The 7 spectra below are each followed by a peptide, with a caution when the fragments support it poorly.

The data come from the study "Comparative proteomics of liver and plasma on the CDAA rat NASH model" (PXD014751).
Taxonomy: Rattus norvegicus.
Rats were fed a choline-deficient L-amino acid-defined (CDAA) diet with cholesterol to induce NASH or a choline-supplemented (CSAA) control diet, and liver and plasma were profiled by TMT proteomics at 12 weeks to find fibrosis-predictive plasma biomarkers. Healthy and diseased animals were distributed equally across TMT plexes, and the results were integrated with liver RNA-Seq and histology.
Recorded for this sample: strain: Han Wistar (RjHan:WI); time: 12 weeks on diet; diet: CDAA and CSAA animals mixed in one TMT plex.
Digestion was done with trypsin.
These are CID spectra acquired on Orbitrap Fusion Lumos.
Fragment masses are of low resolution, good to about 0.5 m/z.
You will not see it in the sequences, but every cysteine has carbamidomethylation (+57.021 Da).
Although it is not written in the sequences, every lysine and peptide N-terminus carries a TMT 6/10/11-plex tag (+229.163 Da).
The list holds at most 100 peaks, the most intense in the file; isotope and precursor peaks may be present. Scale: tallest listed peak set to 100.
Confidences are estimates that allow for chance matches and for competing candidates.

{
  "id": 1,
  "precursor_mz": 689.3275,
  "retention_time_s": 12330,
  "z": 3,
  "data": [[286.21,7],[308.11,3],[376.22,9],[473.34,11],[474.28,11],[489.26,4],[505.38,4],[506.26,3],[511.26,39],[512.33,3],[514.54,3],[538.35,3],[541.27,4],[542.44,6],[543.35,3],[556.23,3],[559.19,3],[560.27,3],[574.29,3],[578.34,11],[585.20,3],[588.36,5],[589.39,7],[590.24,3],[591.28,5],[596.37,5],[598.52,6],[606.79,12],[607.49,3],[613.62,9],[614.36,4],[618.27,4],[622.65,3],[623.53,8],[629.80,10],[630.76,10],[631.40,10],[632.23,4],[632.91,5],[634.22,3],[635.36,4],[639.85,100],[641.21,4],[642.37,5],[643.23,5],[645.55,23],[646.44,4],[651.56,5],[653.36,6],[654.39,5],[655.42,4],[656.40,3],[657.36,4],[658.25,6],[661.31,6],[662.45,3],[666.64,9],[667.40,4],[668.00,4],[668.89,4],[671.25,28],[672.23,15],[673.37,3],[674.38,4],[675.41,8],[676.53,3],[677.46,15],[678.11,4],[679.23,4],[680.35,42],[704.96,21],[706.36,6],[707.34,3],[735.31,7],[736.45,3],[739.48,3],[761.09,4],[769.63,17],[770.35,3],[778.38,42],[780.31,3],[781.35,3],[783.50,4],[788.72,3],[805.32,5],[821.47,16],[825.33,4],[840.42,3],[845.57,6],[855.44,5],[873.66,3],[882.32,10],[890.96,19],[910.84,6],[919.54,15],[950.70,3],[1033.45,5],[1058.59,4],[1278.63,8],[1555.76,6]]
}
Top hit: IYAEDPDNNFM[Oxidation]PGAGPL
How sure: 0.90
PTMs: oxidation on M11 | From protein: Methylcrotonoyl-CoA carboxylase subunit alpha, mitochondrial (Mccc1, Q5I0C3) | Taxon: Rattus norvegicus | Order not shown by the fragments: I1-E4, P6-N9, P12-A14, G15-L17
Peaks accounted for: b11++ at 778.38, y6 at 511.26, b10++ at 704.96, b14++ at 890.96, b11-H2O++ at 769.63, b5 at 821.47, y9 or b15++ at 919.54, b9++ at 631.40, y3 at 286.21, y7 at 658.25, b11 at 1555.76, b4 at 706.36, y8 at 805.32, y6 iso1 at 512.33, b4 iso1 at 707.34

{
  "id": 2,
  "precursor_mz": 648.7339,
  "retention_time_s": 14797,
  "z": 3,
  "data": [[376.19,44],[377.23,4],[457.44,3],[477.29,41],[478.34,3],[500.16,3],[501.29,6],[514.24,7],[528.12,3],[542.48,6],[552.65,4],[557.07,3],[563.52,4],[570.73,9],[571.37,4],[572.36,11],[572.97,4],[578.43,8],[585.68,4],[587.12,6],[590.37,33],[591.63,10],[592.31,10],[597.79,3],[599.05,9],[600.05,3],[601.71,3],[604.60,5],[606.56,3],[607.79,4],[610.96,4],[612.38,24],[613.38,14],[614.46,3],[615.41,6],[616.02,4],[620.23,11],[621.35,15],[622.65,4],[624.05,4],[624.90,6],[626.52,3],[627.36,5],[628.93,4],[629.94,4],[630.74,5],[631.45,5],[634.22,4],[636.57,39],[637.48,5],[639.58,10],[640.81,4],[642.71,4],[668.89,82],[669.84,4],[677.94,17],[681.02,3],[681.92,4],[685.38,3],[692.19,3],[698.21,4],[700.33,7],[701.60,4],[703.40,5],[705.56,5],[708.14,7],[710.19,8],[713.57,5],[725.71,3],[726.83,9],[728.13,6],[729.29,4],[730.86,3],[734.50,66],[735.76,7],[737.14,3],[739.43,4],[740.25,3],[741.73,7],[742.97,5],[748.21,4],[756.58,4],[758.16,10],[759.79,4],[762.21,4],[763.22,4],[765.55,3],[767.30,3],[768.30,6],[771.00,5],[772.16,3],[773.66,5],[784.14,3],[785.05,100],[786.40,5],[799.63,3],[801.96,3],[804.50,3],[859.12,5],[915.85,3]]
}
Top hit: none found

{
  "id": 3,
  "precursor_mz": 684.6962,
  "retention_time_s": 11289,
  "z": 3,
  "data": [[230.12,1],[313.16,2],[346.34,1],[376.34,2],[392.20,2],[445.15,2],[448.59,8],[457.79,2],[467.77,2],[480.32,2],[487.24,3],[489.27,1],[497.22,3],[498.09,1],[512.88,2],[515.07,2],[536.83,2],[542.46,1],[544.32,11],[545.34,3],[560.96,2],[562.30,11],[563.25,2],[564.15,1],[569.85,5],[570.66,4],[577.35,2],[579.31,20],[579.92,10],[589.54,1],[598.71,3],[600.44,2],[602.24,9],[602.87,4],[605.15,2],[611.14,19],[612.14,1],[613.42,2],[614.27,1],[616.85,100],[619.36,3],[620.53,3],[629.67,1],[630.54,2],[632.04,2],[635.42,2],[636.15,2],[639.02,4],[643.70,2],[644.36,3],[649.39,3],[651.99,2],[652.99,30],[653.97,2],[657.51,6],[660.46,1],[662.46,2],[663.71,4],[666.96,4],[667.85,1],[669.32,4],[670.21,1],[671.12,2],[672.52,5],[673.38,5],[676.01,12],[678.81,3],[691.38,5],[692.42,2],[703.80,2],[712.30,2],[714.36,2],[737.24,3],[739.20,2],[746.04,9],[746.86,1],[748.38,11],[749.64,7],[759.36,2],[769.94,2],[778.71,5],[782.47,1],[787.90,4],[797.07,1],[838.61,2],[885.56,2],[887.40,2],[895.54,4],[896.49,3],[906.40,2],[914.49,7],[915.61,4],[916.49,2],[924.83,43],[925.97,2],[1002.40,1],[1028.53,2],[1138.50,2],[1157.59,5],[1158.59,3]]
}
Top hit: QLENSLNEFGEKW
How sure: 0.99
PTMs: only the fixed ones | Order not shown by the fragments: Q1-L6, N7-E8
Peaks accounted for: b12++ at 924.83, b9++ at 652.99, b8++ at 579.31, y2-H2O at 544.32, y2 at 562.30, y4 at 748.38, b11++ at 746.04, y5++ or b6-H2O++ at 448.59, b6 at 914.49, y3 at 691.38, b8 at 1157.59, y7++ at 569.85, y5 at 895.54, b6 iso1 at 915.61, b8 iso1 at 1158.59, y3 iso1 at 692.42, y2 iso1 at 563.25, b6++ at 457.79, y7 at 1138.50

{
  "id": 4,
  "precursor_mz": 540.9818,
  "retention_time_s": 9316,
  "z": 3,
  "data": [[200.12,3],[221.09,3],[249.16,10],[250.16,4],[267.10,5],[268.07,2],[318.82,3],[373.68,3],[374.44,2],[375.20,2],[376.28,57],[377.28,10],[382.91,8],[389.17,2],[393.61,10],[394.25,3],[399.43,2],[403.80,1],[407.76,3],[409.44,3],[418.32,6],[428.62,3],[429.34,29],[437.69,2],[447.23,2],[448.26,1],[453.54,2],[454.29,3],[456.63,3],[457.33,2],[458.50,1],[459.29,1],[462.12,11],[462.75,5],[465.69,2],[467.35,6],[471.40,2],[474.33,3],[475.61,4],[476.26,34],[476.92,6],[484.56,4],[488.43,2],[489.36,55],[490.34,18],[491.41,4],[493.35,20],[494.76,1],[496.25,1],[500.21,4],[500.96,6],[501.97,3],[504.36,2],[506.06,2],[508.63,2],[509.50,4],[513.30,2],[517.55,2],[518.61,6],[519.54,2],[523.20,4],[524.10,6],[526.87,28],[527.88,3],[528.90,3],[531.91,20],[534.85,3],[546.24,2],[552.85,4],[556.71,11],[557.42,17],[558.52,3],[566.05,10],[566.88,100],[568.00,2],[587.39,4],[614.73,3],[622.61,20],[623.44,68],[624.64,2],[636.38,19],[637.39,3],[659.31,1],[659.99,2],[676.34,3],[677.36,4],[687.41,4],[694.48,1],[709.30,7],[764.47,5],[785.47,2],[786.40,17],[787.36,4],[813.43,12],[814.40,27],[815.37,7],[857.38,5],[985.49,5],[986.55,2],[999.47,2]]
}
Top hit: QEEAVAQFLK
How sure: 0.99
PTMs: only the fixed ones | From protein: Tripeptidyl-peptidase 1 (Tpp1, Q9EQV6) | Taxon: Rattus norvegicus | Order not shown by the fragments: Q1-A4
Peaks accounted for: b8++ at 566.88, b9++ at 623.44, y1 at 376.28, y2 at 489.36, b6++ at 429.34, b7++ at 493.35, y3 at 636.38, y2 iso1 at 490.34, b5 at 786.40, y1 iso1 at 377.28, b5++ at 393.61, y4++ at 382.91, y5++ at 418.32, b6 at 857.38, y4 at 764.47, b7 at 985.49, b5 iso1 at 787.36, b4 at 687.41, y3 iso1 at 637.39, b7 iso1 at 986.55

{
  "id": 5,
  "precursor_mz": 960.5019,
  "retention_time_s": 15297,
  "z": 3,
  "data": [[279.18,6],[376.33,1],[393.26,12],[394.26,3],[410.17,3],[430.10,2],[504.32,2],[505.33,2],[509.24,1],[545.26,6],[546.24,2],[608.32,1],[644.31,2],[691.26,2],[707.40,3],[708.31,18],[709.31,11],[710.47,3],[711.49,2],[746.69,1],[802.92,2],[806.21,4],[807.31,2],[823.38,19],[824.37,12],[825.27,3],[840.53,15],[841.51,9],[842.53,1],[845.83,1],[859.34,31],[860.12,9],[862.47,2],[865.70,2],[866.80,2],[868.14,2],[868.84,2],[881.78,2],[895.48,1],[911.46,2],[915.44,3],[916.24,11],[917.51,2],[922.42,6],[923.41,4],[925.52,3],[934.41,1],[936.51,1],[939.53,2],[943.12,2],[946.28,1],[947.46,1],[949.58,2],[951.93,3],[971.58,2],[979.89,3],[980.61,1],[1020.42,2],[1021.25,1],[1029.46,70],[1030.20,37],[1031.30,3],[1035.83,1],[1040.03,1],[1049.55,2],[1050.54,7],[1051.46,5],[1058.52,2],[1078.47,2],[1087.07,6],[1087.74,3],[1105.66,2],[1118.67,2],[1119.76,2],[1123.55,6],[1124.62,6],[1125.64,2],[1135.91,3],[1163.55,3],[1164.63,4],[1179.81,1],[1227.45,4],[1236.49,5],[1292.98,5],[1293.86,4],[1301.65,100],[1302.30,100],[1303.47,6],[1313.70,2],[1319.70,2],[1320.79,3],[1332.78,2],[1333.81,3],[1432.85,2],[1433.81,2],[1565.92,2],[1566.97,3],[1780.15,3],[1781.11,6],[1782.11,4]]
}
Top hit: YPPGPVPWPVLGNLLQVDPSNMPY
How sure: 0.99
PTMs: only the fixed ones | Order not shown by the fragments: P2-G4, P5-V6, P7-W8, P9-V10, L11-L14, P19-N21, P23-Y24
Peaks accounted for: b22++ at 1301.65, b17++ at 1029.46, b14++ at 859.34, y7 at 823.38, y6 at 708.31, b6 at 840.53, y7 iso1 at 824.37, b1 at 393.26, b6 iso1 at 841.51, y9 at 1050.54, y2 at 279.18, b8 at 1123.55, y8 at 922.42, y9 iso1 at 1051.46, y8 iso1 at 923.41, b1 iso1 at 394.26, y3 at 410.17, y10 at 1163.55, b10 at 1319.70, y6-NH3 at 691.26, b4 at 644.31

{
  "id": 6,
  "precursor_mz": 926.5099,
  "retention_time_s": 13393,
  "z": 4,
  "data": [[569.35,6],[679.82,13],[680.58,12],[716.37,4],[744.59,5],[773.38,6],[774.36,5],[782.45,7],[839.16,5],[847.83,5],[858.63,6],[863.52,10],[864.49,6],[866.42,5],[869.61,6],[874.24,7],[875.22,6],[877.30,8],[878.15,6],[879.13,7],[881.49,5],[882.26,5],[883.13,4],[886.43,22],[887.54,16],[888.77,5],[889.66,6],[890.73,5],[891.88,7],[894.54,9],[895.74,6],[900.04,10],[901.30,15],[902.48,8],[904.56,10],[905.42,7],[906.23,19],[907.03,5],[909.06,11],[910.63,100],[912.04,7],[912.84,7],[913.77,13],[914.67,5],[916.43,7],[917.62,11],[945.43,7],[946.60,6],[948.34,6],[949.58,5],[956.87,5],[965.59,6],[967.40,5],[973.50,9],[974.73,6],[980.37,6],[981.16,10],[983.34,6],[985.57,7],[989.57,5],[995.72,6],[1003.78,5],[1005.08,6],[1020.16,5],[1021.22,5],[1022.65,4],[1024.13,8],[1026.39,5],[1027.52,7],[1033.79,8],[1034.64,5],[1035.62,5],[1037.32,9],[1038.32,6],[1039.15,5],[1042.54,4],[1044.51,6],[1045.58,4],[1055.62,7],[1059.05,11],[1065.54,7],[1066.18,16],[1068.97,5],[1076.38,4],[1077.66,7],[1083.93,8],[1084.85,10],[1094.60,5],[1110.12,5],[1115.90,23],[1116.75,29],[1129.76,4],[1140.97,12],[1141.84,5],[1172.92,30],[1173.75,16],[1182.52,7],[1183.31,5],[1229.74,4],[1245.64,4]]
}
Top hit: EPLFGISTGNIITGLAAGAKSYKM[Oxidation]SMAN[Deamidated]R
How sure: 0.40
Alternatives: EPLFGISTGNIITGLAAGAKSYKMSM[Oxidation]AN[Deamidated]R - 0.40; EPLFGISTGNIITGLAAGAKSYKM[Oxidation]SMANR via the M+1 peak - 0.10
From protein: Carbamoyl-phosphate synthase [ammonia], mitochondrial (Cps1, P07756) | Taxon: Rattus norvegicus
Peaks accounted for (best match): y18++ at 1172.92, y17++ at 1116.75, y28+++ at 1115.90, b6 at 886.43, y16++ at 1066.18, b6 iso1 at 887.54, y14++ at 981.16, b7 at 973.50, b5 at 773.38, b3 at 569.35, b4 at 716.37, b10 at 1245.64

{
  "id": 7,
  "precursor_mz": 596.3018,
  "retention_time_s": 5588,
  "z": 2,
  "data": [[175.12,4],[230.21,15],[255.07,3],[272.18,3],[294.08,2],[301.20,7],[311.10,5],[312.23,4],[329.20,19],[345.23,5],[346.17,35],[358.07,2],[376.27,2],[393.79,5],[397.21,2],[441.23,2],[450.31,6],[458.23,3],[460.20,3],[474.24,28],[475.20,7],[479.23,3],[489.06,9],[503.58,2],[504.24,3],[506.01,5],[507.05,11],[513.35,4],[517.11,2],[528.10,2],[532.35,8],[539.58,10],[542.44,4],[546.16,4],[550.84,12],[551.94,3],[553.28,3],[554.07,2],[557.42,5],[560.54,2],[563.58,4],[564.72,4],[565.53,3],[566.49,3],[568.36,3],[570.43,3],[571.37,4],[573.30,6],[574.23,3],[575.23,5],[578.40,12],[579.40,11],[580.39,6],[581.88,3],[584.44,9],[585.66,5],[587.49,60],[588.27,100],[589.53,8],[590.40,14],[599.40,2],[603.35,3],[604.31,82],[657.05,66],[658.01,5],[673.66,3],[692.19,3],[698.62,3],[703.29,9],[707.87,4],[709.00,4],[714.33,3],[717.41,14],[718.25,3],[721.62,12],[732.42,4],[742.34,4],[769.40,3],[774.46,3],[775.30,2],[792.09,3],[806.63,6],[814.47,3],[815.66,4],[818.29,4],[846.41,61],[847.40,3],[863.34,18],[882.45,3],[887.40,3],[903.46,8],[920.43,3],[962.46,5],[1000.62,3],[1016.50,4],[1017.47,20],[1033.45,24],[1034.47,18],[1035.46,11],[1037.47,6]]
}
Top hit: VCDLEGNR
How sure: 0.99
PTMs: only the fixed ones | From protein: Nicotinamide N-methyltransferase (Nnmt, A0ABK0M0V0) | Taxon: Rattus norvegicus | Order not shown by the fragments: none
Peaks accounted for: y5 at 588.27, b3 at 604.31, b5 at 846.41, prec-H2O++ at 587.49, y3 at 346.17, b7 at 1017.47, b1 at 329.20, y7 at 863.34, b4 at 717.41, y6 at 703.29, b6 at 903.46, a1 at 301.20, y1 at 175.12, b4 iso1 at 718.25, b5 iso1 at 847.40